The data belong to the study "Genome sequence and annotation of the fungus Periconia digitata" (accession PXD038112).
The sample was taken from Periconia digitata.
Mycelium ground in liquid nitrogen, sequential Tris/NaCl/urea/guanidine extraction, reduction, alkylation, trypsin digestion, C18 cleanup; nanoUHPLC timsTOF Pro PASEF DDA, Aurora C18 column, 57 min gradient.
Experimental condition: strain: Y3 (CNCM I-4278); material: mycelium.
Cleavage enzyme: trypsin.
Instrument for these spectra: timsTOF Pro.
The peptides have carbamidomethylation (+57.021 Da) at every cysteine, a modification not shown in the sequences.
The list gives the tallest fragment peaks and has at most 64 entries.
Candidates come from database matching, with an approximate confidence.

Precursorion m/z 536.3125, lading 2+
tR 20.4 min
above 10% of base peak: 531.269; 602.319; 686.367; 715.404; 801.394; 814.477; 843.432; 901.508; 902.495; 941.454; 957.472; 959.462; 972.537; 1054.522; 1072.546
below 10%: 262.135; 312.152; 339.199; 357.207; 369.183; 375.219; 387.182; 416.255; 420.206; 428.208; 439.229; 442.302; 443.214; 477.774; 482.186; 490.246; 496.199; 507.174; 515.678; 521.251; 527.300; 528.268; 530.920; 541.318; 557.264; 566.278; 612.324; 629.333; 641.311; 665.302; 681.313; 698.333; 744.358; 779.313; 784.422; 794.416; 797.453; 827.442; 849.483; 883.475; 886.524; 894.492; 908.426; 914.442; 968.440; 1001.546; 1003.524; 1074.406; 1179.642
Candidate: VASVIADQIR
Assignment confidence: 0.99
Formula: C46H82N14O15
Calculated mass: 1070.6084 Da
Precursor mass error: +1.9 ppm
Cleavages seen: 7 of 9
Protein: Phospho-2-dehydro-3-deoxyheptonate aldolase (PDIGIT_LOCUS13670, A0A9W4URG3)
Taxon: Periconia digitata
Order taken from the database: A6-D7, I9-R10
Peak identities:
339.199  b4-H2O
357.207  b4
416.255  y3
428.208  internal-IADQ
477.774  y9-H2O++
527.300  p-H2O++
602.319  y5
715.404  y6
784.422  b8
797.453  y7-NH3
814.477  y7
883.475  y8-H2O
901.508  y8
972.537  y9